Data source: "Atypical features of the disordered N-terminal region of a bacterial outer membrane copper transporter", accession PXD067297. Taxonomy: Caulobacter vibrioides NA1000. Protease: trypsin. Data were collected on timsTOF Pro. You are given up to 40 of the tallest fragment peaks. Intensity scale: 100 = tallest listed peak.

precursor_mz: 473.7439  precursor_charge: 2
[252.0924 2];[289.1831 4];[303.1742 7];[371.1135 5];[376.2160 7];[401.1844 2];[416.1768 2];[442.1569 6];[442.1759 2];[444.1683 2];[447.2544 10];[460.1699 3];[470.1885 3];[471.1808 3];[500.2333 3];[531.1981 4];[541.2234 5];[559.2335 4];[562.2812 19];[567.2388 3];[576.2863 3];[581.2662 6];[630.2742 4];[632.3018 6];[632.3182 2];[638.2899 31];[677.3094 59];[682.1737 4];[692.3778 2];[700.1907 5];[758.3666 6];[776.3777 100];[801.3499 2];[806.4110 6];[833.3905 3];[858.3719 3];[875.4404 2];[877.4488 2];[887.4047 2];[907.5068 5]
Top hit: AVVDDASAAK, probability 0.99
Modifications: none | Intensity explained: 60% | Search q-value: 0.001 | Protein match: Nitrogen regulatory protein P-II (glnK, A0A0H3C7U8) | Protein positions: 63-72 | Precursor neutral mass: 945.473 Da | Stretches of unproven order: A8-K10
Peak assignments:
- y8, 776.3777
- y7, 677.3094
- y6, 562.2812
- y5, 447.2544
- y4, 376.2160
- y8-H2O, 758.3666
- y3, 289.1831
- b5, 500.2333
- y9, 875.4404